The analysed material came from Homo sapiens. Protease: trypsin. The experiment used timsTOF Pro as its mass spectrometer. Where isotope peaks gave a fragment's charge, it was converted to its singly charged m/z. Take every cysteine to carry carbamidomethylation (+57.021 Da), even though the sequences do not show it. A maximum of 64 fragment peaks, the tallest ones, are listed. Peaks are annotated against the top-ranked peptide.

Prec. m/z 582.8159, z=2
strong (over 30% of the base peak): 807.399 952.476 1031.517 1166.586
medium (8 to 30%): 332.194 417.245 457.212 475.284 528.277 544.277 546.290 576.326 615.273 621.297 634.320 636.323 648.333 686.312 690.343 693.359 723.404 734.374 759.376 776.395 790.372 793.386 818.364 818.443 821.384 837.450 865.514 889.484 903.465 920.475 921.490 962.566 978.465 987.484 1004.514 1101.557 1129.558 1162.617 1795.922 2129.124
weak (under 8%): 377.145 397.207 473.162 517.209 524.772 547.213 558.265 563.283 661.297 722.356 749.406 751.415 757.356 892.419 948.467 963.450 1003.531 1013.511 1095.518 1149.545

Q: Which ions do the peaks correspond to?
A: y4 (475.284); y5 +T (576.326); y6 +F (723.404); y7 +N (837.450); y8 +D (952.476); b6 (690.343); y9-NH3(2+) (524.772); b7-H2O (759.376)

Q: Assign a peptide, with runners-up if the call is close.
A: VIDNFTSQLK, 0.99

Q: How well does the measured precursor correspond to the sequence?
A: Expected m/z 582.8166; deviation -1.2 ppm.

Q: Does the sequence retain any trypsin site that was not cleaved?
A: The peptide contains none.

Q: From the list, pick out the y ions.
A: y4, y5, y6, y7 and y8.

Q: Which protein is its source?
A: CAP-Gly domain-containing linker protein 1 (CLIP1, P30622), residues 758 to 767.